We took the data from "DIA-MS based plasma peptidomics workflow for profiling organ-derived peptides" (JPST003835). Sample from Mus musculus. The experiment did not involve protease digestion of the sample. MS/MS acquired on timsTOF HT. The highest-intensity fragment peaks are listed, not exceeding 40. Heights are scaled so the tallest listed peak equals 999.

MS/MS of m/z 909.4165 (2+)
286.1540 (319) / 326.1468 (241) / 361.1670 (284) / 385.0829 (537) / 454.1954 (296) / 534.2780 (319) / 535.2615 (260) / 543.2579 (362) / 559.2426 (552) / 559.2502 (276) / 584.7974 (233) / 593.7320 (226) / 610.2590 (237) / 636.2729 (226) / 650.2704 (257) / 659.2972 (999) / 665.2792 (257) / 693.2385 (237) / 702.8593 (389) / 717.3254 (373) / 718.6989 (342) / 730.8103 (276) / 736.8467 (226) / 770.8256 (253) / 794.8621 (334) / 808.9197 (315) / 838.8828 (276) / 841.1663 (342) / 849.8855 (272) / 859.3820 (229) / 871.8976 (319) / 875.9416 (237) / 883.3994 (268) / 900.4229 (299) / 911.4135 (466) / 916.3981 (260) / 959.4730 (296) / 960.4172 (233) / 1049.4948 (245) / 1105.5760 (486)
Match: AASGAGGSSAAAGSRPGDGGSLG
How sure: fairly high
Molecular formula: C70H116N26O31 | Error: -6.3 ppm | Bond coverage: 7 of 22 | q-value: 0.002 | Source protein: Protein CDV3 (Cdv3, Q4VAA2) | Location: 31-53 | Organism: Mus musculus | Observed mass: 1816.818 Da | Order not fixed by the main ion series: A1-S3, G4-S8, S9-A10, S14-R15, P16-L22
Interpreted peaks: 454.1954 [b7-H2O], 559.2502 [b8], 659.2972 [y8], 717.3254 [b10], 794.8621 [y20++], 859.3820 [b12], 871.8976 [b22++], 900.4229 [precursor-H2O++], 916.3981 [b13], 959.4730 [y11]